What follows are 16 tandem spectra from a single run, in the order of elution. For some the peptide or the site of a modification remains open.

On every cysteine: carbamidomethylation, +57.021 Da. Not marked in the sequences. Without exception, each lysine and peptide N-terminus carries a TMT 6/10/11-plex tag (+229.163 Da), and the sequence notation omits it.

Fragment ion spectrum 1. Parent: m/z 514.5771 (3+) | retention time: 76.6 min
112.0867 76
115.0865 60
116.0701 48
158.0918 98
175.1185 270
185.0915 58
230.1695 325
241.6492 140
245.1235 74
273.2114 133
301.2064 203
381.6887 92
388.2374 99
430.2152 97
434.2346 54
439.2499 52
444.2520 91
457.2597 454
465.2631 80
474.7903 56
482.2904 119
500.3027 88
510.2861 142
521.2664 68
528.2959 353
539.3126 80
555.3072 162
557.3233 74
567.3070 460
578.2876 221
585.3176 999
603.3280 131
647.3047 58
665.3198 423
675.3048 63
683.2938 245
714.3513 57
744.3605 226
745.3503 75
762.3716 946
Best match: ASS[Phospho]AGPPSGSATSR
P(correct): 0.95
Mods: phosphorylation on S3 | Elemental formula: C56[13C]4H102N18[15N]O26P | Precursor mass error: +0.6 ppm | Backbone bonds with an ion: 9 of 13 | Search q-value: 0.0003
Assignments:
112.0867 76 R-NH3 immonium
115.0865 60 none
116.0701 48 none
158.0918 98 y_1-NH3
175.1185 270 y_1
185.0915 58 internal PS
230.1695 325 whole tag
241.6492 140 none
245.1235 74 y_2-NH3
273.2114 133 a_1
301.2064 203 b_1
381.6887 92 y_8^2
388.2374 99 b_2
430.2152 97 y_9^2
434.2346 54 y_4
439.2499 52 none
444.2520 91 none
457.2597 454 b_3-H3PO4
465.2631 80 none
474.7903 56 none
482.2904 119 none
500.3027 88 none
510.2861 142 none
521.2664 68 y_5
528.2959 353 b_4-H3PO4
539.3126 80 none
555.3072 162 none
557.3233 74 none
567.3070 460 none
578.2876 221 y_6
585.3176 999 b_5-H3PO4
603.3280 131 none
647.3047 58 y_7-H2O
665.3198 423 y_7
675.3048 63 none
683.2938 245 b_5
714.3513 57 none
744.3605 226 y_8-H2O
745.3503 75 y_8-NH3
762.3716 946 y_8

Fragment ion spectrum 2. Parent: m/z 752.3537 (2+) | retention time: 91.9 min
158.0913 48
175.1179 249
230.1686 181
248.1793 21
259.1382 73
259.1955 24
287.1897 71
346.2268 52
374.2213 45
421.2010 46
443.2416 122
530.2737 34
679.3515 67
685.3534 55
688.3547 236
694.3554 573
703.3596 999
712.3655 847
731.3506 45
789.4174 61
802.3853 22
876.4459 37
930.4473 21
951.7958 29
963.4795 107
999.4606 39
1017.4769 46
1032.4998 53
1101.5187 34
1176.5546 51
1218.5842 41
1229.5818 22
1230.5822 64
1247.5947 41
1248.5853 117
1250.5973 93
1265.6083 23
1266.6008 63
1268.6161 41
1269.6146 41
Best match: GSS[Phospho]SSGGAGASLTR
P(correct): 0.98
Mods: phosphorylation on S3 | Elemental formula: C53[13C]4H100N18[15N]O26P | Precursor mass error: -0.0 ppm | Backbone bonds with an ion: 6 of 13 | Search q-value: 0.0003
Assignments:
158.0913 48 y_1-NH3
175.1179 249 y_1
230.1686 181 whole tag
248.1793 21 none
259.1382 73 y_2-NH3
259.1955 24 a_1
287.1897 71 b_1
346.2268 52 a_2
374.2213 45 b_2
421.2010 46 none
443.2416 122 b_3-H3PO4
530.2737 34 b_4-H3PO4
679.3515 67 none
685.3534 55 none
688.3547 236 none
694.3554 573 none
703.3596 999 p-H3PO4^2
712.3655 847 none
731.3506 45 b_7-H3PO4
789.4174 61 y_9
802.3853 22 b_8-H3PO4
876.4459 37 y_10
930.4473 21 b_10-H3PO4
951.7958 29 none
963.4795 107 y_11
999.4606 39 none
1017.4769 46 b_11-H3PO4
1032.4998 53 y_12-H3PO4
1101.5187 34 none
1176.5546 51 none
1218.5842 41 none
1229.5818 22 none
1230.5822 64 none
1247.5947 41 none
1248.5853 117 none
1250.5973 93 none
1265.6083 23 none
1266.6008 63 none
1268.6161 41 none
1269.6146 41 none

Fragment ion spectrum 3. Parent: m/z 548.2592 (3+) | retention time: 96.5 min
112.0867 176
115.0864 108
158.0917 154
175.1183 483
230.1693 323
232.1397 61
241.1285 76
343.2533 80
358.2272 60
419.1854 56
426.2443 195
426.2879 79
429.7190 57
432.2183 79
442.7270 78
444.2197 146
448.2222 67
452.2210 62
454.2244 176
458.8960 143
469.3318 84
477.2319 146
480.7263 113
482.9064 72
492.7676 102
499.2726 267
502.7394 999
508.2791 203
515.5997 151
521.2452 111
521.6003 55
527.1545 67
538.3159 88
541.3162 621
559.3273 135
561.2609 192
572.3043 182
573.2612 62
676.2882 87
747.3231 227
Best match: LT[Phospho]DTRADEQER
P(correct): 0.98
Mods: phosphorylation on T2 | Elemental formula: C60[13C]4H109N19[15N]O28P | Precursor mass error: -0.3 ppm | Backbone bonds with an ion: 8 of 10 | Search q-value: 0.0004
Assignments:
112.0867 176 R-NH3 immonium
115.0864 108 none
158.0917 154 y_1-NH3
175.1183 483 y_1
230.1693 323 whole tag
232.1397 61 none
241.1285 76 none
343.2533 80 b_1
358.2272 60 none
419.1854 56 none
426.2443 195 none
426.2879 79 b_2-H3PO4
429.7190 57 none
432.2183 79 y_3
442.7270 78 none
444.2197 146 internal DTRA
448.2222 67 none
452.2210 62 y_7^2
454.2244 176 none
458.8960 143 none
469.3318 84 none
477.2319 146 none
480.7263 113 none
482.9064 72 none
492.7676 102 b_7-H3PO4^2
499.2726 267 none
502.7394 999 y_8^2
508.2791 203 none
515.5997 151 p-H3PO4^3
521.2452 111 none
521.6003 55 none
527.1545 67 none
538.3159 88 none
541.3162 621 b_3-H3PO4
559.3273 135 none
561.2609 192 y_4
572.3043 182 none
573.2612 62 none
676.2882 87 y_5
747.3231 227 y_6

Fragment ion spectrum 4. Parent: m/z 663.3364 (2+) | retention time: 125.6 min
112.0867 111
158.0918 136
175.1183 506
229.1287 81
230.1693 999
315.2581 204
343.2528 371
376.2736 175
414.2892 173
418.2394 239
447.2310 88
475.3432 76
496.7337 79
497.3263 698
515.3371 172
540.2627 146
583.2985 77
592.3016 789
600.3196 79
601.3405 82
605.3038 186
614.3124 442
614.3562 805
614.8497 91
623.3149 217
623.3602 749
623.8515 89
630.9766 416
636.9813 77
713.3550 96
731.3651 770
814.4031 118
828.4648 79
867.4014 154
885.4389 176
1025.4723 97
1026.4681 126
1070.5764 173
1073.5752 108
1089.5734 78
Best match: LAT[Phospho]PSEATAR
P(correct): 0.95
Mods: phosphorylation on T3 | Elemental formula: C50[13C]4H94N14[15N]O21P | Precursor mass error: -0.6 ppm | Backbone bonds with an ion: 5 of 9
Assignments:
112.0867 111 R-NH3 immonium
158.0918 136 y_1-NH3
175.1183 506 y_1
229.1287 81 y_2-NH3
230.1693 999 whole tag
315.2581 204 a_1
343.2528 371 b_1
376.2736 175 none
414.2892 173 b_2
418.2394 239 y_4
447.2310 88 none
475.3432 76 none
496.7337 79 none
497.3263 698 b_3-H3PO4
515.3371 172 none
540.2627 146 none
583.2985 77 none
592.3016 789 none
600.3196 79 none
601.3405 82 none
605.3038 186 none
614.3124 442 none
614.3562 805 none
614.8497 91 none
623.3149 217 none
623.3602 749 none
623.8515 89 none
630.9766 416 none
636.9813 77 none
713.3550 96 y_7-H2O
731.3651 770 y_7
814.4031 118 y_8-H3PO4
828.4648 79 none
867.4014 154 none
885.4389 176 y_9-H3PO4
1025.4723 97 none
1026.4681 126 none
1070.5764 173 none
1073.5752 108 none
1089.5734 78 none

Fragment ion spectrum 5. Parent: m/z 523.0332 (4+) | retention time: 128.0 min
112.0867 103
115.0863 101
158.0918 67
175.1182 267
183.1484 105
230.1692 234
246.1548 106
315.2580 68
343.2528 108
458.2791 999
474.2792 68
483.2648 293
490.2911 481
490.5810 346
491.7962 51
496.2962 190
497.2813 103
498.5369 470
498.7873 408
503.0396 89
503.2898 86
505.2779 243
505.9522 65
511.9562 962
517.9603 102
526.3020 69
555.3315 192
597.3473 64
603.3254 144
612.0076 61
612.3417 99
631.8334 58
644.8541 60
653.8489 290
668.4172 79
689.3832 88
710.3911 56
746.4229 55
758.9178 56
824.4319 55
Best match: IDPLTGRPTTARPAS[Phospho]AR
P(correct): 0.75
Other candidates: IDPLTGRPTT[Phospho]ARPASAR (0.10); IDPLTGRPT[Phospho]TARPASAR (0.10)
Assignments for the first candidate:
112.0867 103 R-NH3 immonium
115.0863 101 none
158.0918 67 y_1-NH3
175.1182 267 y_1
183.1484 105 none
230.1692 234 whole tag
246.1548 106 y_2
315.2580 68 a_1
343.2528 108 b_1
458.2791 999 b_2
474.2792 68 none
483.2648 293 y_5-H3PO4
490.2911 481 none
490.5810 346 none
491.7962 51 b_7^2
496.2962 190 none
497.2813 103 none
498.5369 470 p-H3PO4^4
498.7873 408 p-H3PO4^4 isotope
503.0396 89 none
503.2898 86 none
505.2779 243 y_10-H3PO4^2
505.9522 65 none
511.9562 962 none
517.9603 102 none
526.3020 69 none
555.3315 192 b_3
597.3473 64 none
603.3254 144 none
612.0076 61 none
612.3417 99 none
631.8334 58 none
644.8541 60 none
653.8489 290 none
668.4172 79 b_4
689.3832 88 none
710.3911 56 none
746.4229 55 b_12-NH3^2
758.9178 56 none
824.4319 55 none

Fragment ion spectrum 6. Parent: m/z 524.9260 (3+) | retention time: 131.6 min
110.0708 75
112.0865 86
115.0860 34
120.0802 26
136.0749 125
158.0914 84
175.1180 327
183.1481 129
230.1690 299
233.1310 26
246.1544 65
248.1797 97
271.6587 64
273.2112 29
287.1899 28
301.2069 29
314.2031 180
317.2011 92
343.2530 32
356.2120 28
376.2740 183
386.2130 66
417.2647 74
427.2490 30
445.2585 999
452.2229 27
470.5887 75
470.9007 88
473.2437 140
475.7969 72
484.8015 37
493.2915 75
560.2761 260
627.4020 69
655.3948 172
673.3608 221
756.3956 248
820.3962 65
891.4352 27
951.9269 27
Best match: SQPIM[Oxidation]LSSAS[Phospho]AR
P(correct): 0.55
Other candidates: SQPIM[Oxidation]LSS[Phospho]ASAR (0.40)
Assignments for the first candidate:
110.0708 75 none
112.0865 86 R-NH3 immonium
115.0860 34 none
120.0802 26 none
136.0749 125 none
158.0914 84 y_1-NH3
175.1180 327 y_1
183.1481 129 none
230.1690 299 whole tag
233.1310 26 none
246.1544 65 y_2
248.1797 97 none
271.6587 64 none
273.2112 29 none
287.1899 28 none
301.2069 29 none
314.2031 180 none
317.2011 92 b_1
343.2530 32 none
356.2120 28 none
376.2740 183 none
386.2130 66 y_4-H3PO4
417.2647 74 a_2
427.2490 30 b_2-H2O
445.2585 999 b_2
452.2229 27 none
470.5887 75 none
470.9007 88 none
473.2437 140 y_5-H3PO4
475.7969 72 none
484.8015 37 none
493.2915 75 none
560.2761 260 y_6-H3PO4
627.4020 69 a_4
655.3948 172 b_4
673.3608 221 y_7-H3PO4
756.3956 248 none
820.3962 65 y_8-H3PO4
891.4352 27 none
951.9269 27 none

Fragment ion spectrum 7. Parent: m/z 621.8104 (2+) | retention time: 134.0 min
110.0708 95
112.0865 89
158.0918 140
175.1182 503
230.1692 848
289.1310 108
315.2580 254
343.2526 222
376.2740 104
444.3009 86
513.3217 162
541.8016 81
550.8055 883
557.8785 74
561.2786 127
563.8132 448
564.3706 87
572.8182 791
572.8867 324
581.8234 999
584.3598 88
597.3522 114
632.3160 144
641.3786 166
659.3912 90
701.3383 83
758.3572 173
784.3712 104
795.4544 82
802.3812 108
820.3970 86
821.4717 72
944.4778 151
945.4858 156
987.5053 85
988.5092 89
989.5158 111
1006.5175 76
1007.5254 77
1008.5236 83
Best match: ITS[Phospho]AGPTMR
P(correct): 0.99
Mods: phosphorylation on S3 | Elemental formula: C46[13C]4H89N13[15N]O18PS | Precursor mass error: +1.6 ppm | Backbone bonds with an ion: 5 of 8
Assignments:
110.0708 95 none
112.0865 89 R-NH3 immonium
158.0918 140 y_1-NH3
175.1182 503 y_1
230.1692 848 whole tag
289.1310 108 y_2-NH3
315.2580 254 a_1
343.2526 222 b_1
376.2740 104 none
444.3009 86 b_2
513.3217 162 b_3-H3PO4
541.8016 81 none
550.8055 883 none
557.8785 74 none
561.2786 127 y_5
563.8132 448 none
564.3706 87 none
572.8182 791 p-H3PO4^2
572.8867 324 none
581.8234 999 none
584.3598 88 b_4-H3PO4
597.3522 114 none
632.3160 144 y_6
641.3786 166 b_5-H3PO4
659.3912 90 none
701.3383 83 y_7-H3PO4
758.3572 173 none
784.3712 104 none
795.4544 82 none
802.3812 108 y_8-H3PO4
820.3970 86 none
821.4717 72 none
944.4778 151 none
945.4858 156 none
987.5053 85 none
988.5092 89 none
989.5158 111 none
1006.5175 76 none
1007.5254 77 none
1008.5236 83 none

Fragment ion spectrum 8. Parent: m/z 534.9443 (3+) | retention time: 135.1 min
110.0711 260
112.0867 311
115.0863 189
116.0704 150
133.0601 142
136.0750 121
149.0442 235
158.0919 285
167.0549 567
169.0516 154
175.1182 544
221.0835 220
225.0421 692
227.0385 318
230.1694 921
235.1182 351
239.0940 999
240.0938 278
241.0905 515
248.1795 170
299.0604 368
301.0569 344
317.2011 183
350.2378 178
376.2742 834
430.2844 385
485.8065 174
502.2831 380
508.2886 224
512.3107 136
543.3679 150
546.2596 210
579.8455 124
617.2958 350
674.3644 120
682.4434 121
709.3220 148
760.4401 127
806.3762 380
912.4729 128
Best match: SLLRPSAS[Phospho]YGSR
P(correct): 0.80
Other candidates: SLLRPS[Phospho]ASYGSR (0.10); SLLRPSASYGS[Phospho]R (0.10)
Assignments for the first candidate:
110.0711 260 none
112.0867 311 R-NH3 immonium
115.0863 189 none
116.0704 150 none
133.0601 142 none
136.0750 121 Y immonium
149.0442 235 none
158.0919 285 y_1-NH3
167.0549 567 none
169.0516 154 none
175.1182 544 y_1
221.0835 220 none
225.0421 692 none
227.0385 318 none
230.1694 921 whole tag
235.1182 351 none
239.0940 999 none
240.0938 278 none
241.0905 515 none
248.1795 170 none
299.0604 368 none
301.0569 344 none
317.2011 183 b_1
350.2378 178 b_4^2
376.2742 834 none
430.2844 385 b_2
485.8065 174 none
502.2831 380 p-H3PO4^3
508.2886 224 none
512.3107 136 b_8-H3PO4^2
543.3679 150 b_3
546.2596 210 none
579.8455 124 none
617.2958 350 none
674.3644 120 none
682.4434 121 b_4-NH3
709.3220 148 y_7-H3PO4
760.4401 127 none
806.3762 380 y_8-H3PO4
912.4729 128 none

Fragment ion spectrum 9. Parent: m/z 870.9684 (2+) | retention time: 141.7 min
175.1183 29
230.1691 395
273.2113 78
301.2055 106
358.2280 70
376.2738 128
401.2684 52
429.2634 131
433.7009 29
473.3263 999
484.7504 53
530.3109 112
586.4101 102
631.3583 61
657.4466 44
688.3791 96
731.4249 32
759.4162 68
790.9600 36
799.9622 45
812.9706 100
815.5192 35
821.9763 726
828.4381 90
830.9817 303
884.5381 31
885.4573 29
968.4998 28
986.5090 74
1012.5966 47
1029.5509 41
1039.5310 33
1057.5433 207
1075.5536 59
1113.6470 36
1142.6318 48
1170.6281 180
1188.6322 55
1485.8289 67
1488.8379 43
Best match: AGATTGAS[Phospho]GTALPK
P(correct): 0.95
Mods: phosphorylation on S8 | Elemental formula: C66[13C]8H128N17[15N]2O26P | Precursor mass error: -0.1 ppm | Backbone bonds with an ion: 12 of 13 | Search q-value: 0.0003
Assignments:
175.1183 29 none
230.1691 395 whole tag
273.2113 78 a_1
301.2055 106 b_1
358.2280 70 b_2
376.2738 128 y_1
401.2684 52 a_3
429.2634 131 b_3
433.7009 29 none
473.3263 999 y_2
484.7504 53 none
530.3109 112 b_4
586.4101 102 y_3
631.3583 61 b_5
657.4466 44 y_4
688.3791 96 b_6
731.4249 32 a_7
759.4162 68 b_7
790.9600 36 none
799.9622 45 none
812.9706 100 none
815.5192 35 y_6
821.9763 726 p-H3PO4^2
828.4381 90 b_8-H3PO4
830.9817 303 none
884.5381 31 y_7-H3PO4
885.4573 29 b_9-H3PO4
968.4998 28 none
986.5090 74 b_10-H3PO4
1012.5966 47 y_9-H3PO4
1029.5509 41 none
1039.5310 33 none
1057.5433 207 b_11-H3PO4
1075.5536 59 none
1113.6470 36 y_10-H3PO4
1142.6318 48 none
1170.6281 180 b_12-H3PO4
1188.6322 55 none
1485.8289 67 none
1488.8379 43 none

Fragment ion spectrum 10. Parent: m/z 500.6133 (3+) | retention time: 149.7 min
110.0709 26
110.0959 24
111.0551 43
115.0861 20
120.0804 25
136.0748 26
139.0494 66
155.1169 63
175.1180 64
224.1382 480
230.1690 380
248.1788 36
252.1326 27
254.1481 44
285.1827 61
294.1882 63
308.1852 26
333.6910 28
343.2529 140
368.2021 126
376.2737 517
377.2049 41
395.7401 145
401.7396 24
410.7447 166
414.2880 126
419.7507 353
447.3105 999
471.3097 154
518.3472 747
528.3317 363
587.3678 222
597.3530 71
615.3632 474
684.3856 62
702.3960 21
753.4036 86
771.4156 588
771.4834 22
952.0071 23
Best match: LAGGSSS[Phospho]LAAK
P(correct): 0.95
Mods: phosphorylation on S7 | Elemental formula: C56[13C]8H113N14[15N]2O22P | Precursor mass error: +1.2 ppm | Backbone bonds with an ion: 9 of 10 | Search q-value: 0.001
Assignments:
110.0709 26 none
110.0959 24 none
111.0551 43 none
115.0861 20 none
120.0804 25 none
136.0748 26 none
139.0494 66 none
155.1169 63 none
175.1180 64 none
224.1382 480 none
230.1690 380 whole tag
248.1788 36 none
252.1326 27 none
254.1481 44 none
285.1827 61 none
294.1882 63 none
308.1852 26 none
333.6910 28 none
343.2529 140 b_1
368.2021 126 none
376.2737 517 y_1
377.2049 41 none
395.7401 145 none
401.7396 24 none
410.7447 166 none
414.2880 126 b_2
419.7507 353 none
447.3105 999 y_2
471.3097 154 b_3
518.3472 747 y_3
528.3317 363 b_4
587.3678 222 a_5
597.3530 71 b_5-H2O
615.3632 474 b_5
684.3856 62 b_6-H2O
702.3960 21 b_6
753.4036 86 none
771.4156 588 b_7-H3PO4
771.4834 22 none
952.0071 23 none

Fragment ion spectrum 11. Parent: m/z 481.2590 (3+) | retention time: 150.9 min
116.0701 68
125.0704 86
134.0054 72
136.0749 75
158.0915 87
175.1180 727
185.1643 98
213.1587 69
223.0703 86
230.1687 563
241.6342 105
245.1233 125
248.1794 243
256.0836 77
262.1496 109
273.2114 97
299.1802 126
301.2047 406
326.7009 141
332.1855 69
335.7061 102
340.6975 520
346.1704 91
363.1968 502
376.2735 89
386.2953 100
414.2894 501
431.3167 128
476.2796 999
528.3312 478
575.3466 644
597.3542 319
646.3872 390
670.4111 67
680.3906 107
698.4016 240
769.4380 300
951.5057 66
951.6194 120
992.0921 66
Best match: AINS[Phospho]TAVLTSR
P(correct): 0.95
Other candidates: AINST[Phospho]AVLTSR (0.05)
Mods: phosphorylation on S4 | Elemental formula: C55[13C]4H106N16[15N]O22P | Precursor mass error: +0.8 ppm | Backbone bonds with an ion: 9 of 10 | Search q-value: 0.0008
Assignments for the first candidate:
116.0701 68 none
125.0704 86 none
134.0054 72 none
136.0749 75 none
158.0915 87 y_1-NH3
175.1180 727 y_1
185.1643 98 internal VL-CO
213.1587 69 internal VL
223.0703 86 none
230.1687 563 whole tag
241.6342 105 none
245.1233 125 y_2-NH3
248.1794 243 none
256.0836 77 none
262.1496 109 y_2
273.2114 97 a_1
299.1802 126 none
301.2047 406 b_1
326.7009 141 none
332.1855 69 none
335.7061 102 none
340.6975 520 none
346.1704 91 y_3-NH3
363.1968 502 y_3
376.2735 89 none
386.2953 100 a_2
414.2894 501 b_2
431.3167 128 none
476.2796 999 y_4
528.3312 478 b_3
575.3466 644 y_5
597.3542 319 b_4-H3PO4
646.3872 390 y_6
670.4111 67 none
680.3906 107 none
698.4016 240 b_5-H3PO4
769.4380 300 b_6-H3PO4
951.5057 66 none
951.6194 120 none
992.0921 66 none

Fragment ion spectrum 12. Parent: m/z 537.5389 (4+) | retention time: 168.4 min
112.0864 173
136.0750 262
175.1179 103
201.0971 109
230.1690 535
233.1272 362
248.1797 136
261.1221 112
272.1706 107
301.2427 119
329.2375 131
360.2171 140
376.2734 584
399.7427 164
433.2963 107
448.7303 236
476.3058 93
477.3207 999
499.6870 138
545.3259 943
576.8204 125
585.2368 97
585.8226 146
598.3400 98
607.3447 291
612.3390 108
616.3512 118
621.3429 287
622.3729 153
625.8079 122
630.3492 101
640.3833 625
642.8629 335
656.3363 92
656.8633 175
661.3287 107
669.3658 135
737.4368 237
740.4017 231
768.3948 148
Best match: VFS[Phospho]PRPSTSAAPYTK
P(correct): 0.99
Mods: phosphorylation on S3 | Elemental formula: C89[13C]8H154N21[15N]2O29P | Precursor mass error: +1.6 ppm | Backbone bonds with an ion: 7 of 14 | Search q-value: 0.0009
Assignments:
112.0864 173 R-NH3 immonium
136.0750 262 Y immonium
175.1179 103 none
201.0971 109 none
230.1690 535 whole tag
233.1272 362 internal PY-CO
248.1797 136 none
261.1221 112 internal PY
272.1706 107 none
301.2427 119 a_1
329.2375 131 b_1
360.2171 140 y_4-H2O^2
376.2734 584 y_1
399.7427 164 b_5-H3PO4^2
433.2963 107 none
448.7303 236 b_5^2
476.3058 93 b_2
477.3207 999 y_2
499.6870 138 none
545.3259 943 b_3-H3PO4
576.8204 125 none
585.2368 97 none
585.8226 146 b_9-H3PO4^2
598.3400 98 none
607.3447 291 none
612.3390 108 none
616.3512 118 none
621.3429 287 b_10-H3PO4^2
622.3729 153 y_3-H2O
625.8079 122 b_9-H2O^2
630.3492 101 none
640.3833 625 y_3
642.8629 335 none
656.3363 92 none
656.8633 175 b_11-H3PO4^2
661.3287 107 b_10-H2O^2
669.3658 135 none
737.4368 237 y_4
740.4017 231 none
768.3948 148 none

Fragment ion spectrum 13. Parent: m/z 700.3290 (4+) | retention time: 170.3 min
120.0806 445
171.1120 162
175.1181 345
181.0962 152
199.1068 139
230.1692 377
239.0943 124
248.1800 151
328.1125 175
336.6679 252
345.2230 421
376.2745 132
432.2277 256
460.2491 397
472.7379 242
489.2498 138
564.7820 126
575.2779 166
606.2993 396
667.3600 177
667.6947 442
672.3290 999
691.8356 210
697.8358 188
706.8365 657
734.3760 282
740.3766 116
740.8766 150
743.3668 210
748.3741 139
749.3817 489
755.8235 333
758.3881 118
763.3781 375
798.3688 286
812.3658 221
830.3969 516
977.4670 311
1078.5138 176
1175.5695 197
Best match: SDGAGGGGRPST[Phospho]SNLPTFSAPDDVAR
P(correct): 0.75
Other candidates: SDGAGGGGRPS[Phospho]TSNLPTFSAPDDVAR (0.10); SDGAGGGGRPSTS[Phospho]NLPTFSAPDDVAR (0.10)
Assignments for the first candidate:
120.0806 445 F immonium
171.1120 162 internal VA
175.1181 345 y_1
181.0962 152 internal PT-H2O
199.1068 139 internal PT
230.1692 377 whole tag
239.0943 124 none
248.1800 151 none
328.1125 175 internal PDD
336.6679 252 y_6^2
345.2230 421 y_3
376.2745 132 none
432.2277 256 b_2
460.2491 397 y_4
472.7379 242 b_9^2
489.2498 138 b_3
564.7820 126 b_11^2
575.2779 166 y_5
606.2993 396 b_12-H3PO4^2
667.3600 177 none
667.6947 442 none
672.3290 999 y_6
691.8356 210 none
697.8358 188 none
706.8365 657 b_14-H3PO4^2
734.3760 282 none
740.3766 116 none
740.8766 150 none
743.3668 210 y_7
748.3741 139 none
749.3817 489 none
755.8235 333 b_14^2
758.3881 118 none
763.3781 375 b_15-H3PO4^2
798.3688 286 none
812.3658 221 b_15^2
830.3969 516 y_8
977.4670 311 y_9
1078.5138 176 y_10
1175.5695 197 y_11

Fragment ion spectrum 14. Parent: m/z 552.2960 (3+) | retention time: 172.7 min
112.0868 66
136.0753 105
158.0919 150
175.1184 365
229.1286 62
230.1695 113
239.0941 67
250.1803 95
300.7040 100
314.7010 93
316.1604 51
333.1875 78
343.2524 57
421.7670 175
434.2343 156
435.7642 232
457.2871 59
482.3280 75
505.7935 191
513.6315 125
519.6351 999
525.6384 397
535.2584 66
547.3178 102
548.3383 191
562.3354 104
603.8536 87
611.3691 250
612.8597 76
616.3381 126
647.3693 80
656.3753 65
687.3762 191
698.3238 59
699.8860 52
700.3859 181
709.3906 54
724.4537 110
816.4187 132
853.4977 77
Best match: IRELEAS[Phospho]LTSAR
P(correct): 0.99
Mods: phosphorylation on S7 | Elemental formula: C64[13C]4H121N19[15N]O25P | Precursor mass error: +0.5 ppm | Backbone bonds with an ion: 8 of 11
Assignments:
112.0868 66 R-NH3 immonium
136.0753 105 none
158.0919 150 y_1-NH3
175.1184 365 y_1
229.1286 62 y_2-NH3
230.1695 113 whole tag
239.0941 67 none
250.1803 95 b_2^2
300.7040 100 none
314.7010 93 b_3^2
316.1604 51 y_3-NH3
333.1875 78 y_3
343.2524 57 b_1
421.7670 175 none
434.2343 156 y_4
435.7642 232 b_5^2
457.2871 59 none
482.3280 75 b_2-NH3
505.7935 191 b_7-H3PO4^2
513.6315 125 none
519.6351 999 p-H3PO4^3
525.6384 397 none
535.2584 66 none
547.3178 102 y_5
548.3383 191 none
562.3354 104 b_8-H3PO4^2
603.8536 87 none
611.3691 250 b_3-NH3
612.8597 76 b_9-H3PO4^2
616.3381 126 y_6-H3PO4
647.3693 80 none
656.3753 65 b_10-H3PO4^2
687.3762 191 y_7-H3PO4
698.3238 59 none
699.8860 52 none
700.3859 181 none
709.3906 54 none
724.4537 110 b_4-NH3
816.4187 132 y_8-H3PO4
853.4977 77 b_5-NH3

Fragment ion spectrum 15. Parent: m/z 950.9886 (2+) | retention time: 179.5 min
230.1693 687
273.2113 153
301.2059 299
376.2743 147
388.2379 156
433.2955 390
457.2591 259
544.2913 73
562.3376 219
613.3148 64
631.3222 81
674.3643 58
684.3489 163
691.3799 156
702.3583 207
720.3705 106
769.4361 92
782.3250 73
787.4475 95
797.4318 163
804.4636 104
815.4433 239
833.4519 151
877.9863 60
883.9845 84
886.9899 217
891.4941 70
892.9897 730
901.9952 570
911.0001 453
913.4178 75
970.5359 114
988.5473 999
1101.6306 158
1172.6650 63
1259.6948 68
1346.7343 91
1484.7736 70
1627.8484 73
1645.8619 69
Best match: ASS[Phospho]SSALPSLEEGK
P(correct): 0.90
Other candidates: ASSS[Phospho]SALPSLEEGK (0.05)
Mods: phosphorylation on S3 | Elemental formula: C72[13C]8H136N17[15N]2O31P | Precursor mass error: +1.6 ppm | Backbone bonds with an ion: 13 of 13 | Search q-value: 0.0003
Assignments for the first candidate:
230.1693 687 whole tag
273.2113 153 a_1
301.2059 299 b_1
376.2743 147 y_1
388.2379 156 b_2
433.2955 390 y_2
457.2591 259 b_3-H3PO4
544.2913 73 b_4-H3PO4
562.3376 219 y_3
613.3148 64 none
631.3222 81 b_5-H3PO4
674.3643 58 none
684.3489 163 none
691.3799 156 y_4
702.3583 207 b_6-H3PO4
720.3705 106 none
769.4361 92 none
782.3250 73 b_6-H2O
787.4475 95 none
797.4318 163 none
804.4636 104 y_5
815.4433 239 b_7-H3PO4
833.4519 151 none
877.9863 60 none
883.9845 84 none
886.9899 217 none
891.4941 70 y_6
892.9897 730 none
901.9952 570 p-H3PO4^2
911.0001 453 none
913.4178 75 b_7
970.5359 114 y_7-H2O
988.5473 999 y_7
1101.6306 158 y_8
1172.6650 63 y_9
1259.6948 68 y_10
1346.7343 91 y_11
1484.7736 70 none
1627.8484 73 none
1645.8619 69 none

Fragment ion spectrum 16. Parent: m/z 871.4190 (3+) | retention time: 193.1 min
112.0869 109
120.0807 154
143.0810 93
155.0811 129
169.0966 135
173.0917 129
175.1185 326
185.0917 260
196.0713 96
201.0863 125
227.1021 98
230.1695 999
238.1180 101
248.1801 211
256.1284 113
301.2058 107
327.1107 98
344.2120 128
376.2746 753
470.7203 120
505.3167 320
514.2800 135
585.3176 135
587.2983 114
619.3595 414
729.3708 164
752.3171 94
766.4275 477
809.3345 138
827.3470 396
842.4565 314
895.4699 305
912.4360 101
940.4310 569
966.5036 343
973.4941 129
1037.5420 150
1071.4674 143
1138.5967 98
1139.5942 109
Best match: NTS[Phospho]ASGLMGSSATTAAEFNEK
P(correct): 0.65
Other candidates: NT[Phospho]SASGLMGSSATTAAEFNEK (0.30)
Assignments for the first candidate:
112.0869 109 none
120.0807 154 F immonium
143.0810 93 internal AA
155.0811 129 internal AT-H2O
169.0966 135 none
173.0917 129 internal AT
175.1185 326 none
185.0917 260 none
196.0713 96 none
201.0863 125 internal AE
227.1021 98 none
230.1695 999 whole tag
238.1180 101 none
248.1801 211 none
256.1284 113 none
301.2058 107 none
327.1107 98 none
344.2120 128 b_1
376.2746 753 y_1
470.7203 120 none
505.3167 320 y_2
514.2800 135 b_3-H3PO4
585.3176 135 b_4-H3PO4
587.2983 114 none
619.3595 414 y_3
729.3708 164 b_6-H3PO4
752.3171 94 b_5-H2O
766.4275 477 y_4
809.3345 138 b_6-H2O
827.3470 396 b_6
842.4565 314 b_7-H3PO4
895.4699 305 y_5
912.4360 101 a_7
940.4310 569 b_7
966.5036 343 y_6
973.4941 129 b_8-H3PO4
1037.5420 150 y_7
1071.4674 143 b_8
1138.5967 98 y_8
1139.5942 109 y_8 isotope

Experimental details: Sample: Chlamydomonas reinhardtii. Recorded for this sample: method: TMT 6-plex, Q Exactive Plus. Protease used: trypsin. How were the ions fragmented? By HCD.